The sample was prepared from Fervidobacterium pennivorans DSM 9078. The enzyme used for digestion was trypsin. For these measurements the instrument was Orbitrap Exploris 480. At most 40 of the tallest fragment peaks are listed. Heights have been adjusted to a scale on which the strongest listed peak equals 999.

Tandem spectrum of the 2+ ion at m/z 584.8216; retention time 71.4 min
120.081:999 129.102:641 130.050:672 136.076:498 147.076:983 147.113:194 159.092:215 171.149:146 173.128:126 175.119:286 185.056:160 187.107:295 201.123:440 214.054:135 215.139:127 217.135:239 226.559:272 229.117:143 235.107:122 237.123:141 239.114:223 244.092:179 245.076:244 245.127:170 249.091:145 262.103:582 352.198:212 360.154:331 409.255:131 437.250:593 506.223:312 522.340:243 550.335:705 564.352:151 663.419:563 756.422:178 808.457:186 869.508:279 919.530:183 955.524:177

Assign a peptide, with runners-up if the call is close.
1. VVTHILPFDQ | 99%

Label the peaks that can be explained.
F immonium (120.08) | y1-NH3 (130.05) | y1 (147.08) | a2 (171.15) | internal VT-CO (173.13) | internal VT (201.12) | internal PF-CO (217.14) | internal TH (239.11) | y2-H2O (244.09) | y2-NH3 (245.08) | internal PF (245.13) | y2 (262.10) | internal THI (352.20) | internal PFD (360.15) | a4 (409.26) | b4 (437.25) | y4 (506.22) | a5 (522.34) | b5 (550.34) | b6 (663.42)

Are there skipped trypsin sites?
Zero.